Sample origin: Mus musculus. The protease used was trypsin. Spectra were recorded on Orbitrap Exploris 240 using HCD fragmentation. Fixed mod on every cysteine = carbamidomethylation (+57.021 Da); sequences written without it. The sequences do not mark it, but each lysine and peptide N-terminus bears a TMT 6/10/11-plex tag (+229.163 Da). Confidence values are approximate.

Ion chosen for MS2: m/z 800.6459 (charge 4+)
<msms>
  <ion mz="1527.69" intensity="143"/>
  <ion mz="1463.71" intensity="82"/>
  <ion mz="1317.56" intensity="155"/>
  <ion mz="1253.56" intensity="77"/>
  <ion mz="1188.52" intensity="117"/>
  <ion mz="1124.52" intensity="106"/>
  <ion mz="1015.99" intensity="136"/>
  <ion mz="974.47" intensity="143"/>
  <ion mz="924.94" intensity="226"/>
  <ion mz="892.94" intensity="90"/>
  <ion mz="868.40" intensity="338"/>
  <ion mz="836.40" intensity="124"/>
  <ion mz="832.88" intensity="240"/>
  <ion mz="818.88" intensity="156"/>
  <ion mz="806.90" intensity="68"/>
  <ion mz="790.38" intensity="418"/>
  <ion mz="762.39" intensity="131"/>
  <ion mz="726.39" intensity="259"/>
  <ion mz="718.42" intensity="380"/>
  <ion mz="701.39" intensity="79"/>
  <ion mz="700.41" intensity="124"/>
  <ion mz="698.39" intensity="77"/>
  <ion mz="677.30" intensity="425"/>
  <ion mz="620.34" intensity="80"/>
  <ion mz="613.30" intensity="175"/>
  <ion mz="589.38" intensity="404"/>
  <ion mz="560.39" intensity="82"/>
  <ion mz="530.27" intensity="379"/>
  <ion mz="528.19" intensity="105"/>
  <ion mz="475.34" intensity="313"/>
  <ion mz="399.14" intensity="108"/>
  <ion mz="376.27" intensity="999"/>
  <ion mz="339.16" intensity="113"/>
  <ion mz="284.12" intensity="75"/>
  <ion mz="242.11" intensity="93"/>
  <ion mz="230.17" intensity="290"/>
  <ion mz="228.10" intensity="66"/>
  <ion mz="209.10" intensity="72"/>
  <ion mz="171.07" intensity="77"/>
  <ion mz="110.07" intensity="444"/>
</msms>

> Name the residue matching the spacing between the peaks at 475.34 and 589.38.
Gap of 114.04 observed, consistent with residue mass 114.04 for asparagine (N).

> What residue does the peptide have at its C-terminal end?
K (lysine).

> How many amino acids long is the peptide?
Residue count: 25.

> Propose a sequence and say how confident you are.
DGQM[Oxidation]LPGEDEPLHALVTANTM[Oxidation]ENVK 0.99

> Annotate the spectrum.
y1 +K 376.27; y2 +V 475.34; y3 +N 589.38; y4 +E 718.42; b3 +DGQ 530.27; b4 +M[Oxidation] 677.30; b5 +L 790.38; b9 1188.52; b10 +E 1317.56; b12 +PL 1527.69; b13²⁺ +H 832.88; b14²⁺ +A 868.40; b15²⁺ +L 924.94; b16²⁺ +V 974.47; y4-H2O 700.41; y4-NH3 701.39; b4-CH4SO 613.30; b5-CH4SO 726.39; b9-CH4SO 1124.52; b10-CH4SO 1253.56; b12-CH4SO 1463.71; b17-H2O²⁺ 1015.99; a5 762.39; internal-HA 209.10; internal-PGE 284.12; internal-PGED 399.14; internal-PGEDE 528.19; immonium H 110.07; whole tag 230.17

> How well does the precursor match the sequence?
The theoretical value, m/z 800.6558, yields a relative error of -12.4 ppm.

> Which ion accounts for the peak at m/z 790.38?
m/z 790.38 represents b5, namely the first 5 residues (DGQML), charge 1+.